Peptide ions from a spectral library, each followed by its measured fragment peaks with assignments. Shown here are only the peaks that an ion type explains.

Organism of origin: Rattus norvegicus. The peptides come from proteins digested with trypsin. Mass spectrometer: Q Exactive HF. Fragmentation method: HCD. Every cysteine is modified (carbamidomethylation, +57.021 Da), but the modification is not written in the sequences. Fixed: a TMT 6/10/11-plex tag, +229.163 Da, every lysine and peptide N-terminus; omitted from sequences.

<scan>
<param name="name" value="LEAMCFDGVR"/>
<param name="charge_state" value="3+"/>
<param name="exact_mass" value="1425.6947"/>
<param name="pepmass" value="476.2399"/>
<Mz>102.056 104.053 112.088 120.081 133.043 158.093 175.119 230.171 314.183 315.261 331.210 343.255 444.305 446.237 472.298 515.340 543.335 593.304 646.382 674.375 753.336 806.409 834.409</Mz>
<ab>6 48 4 52 44 10 35 35 4 10 61 24 4 34 50 15 100 41 7 36 33 3 5</ab>
<label>"immonium E" "immonium M" "immonium R-NH3" "immonium F" "immonium C(cam)" "y1-NH3" "y1" "cleaved tag" "y3-NH3" "a1" "y3" "b1" "a2" "y4" "b2" "a3" "b3" "y5" "a4" "b4" "y6" "a5" "b5"</label>
</scan>
Probability correct: 99%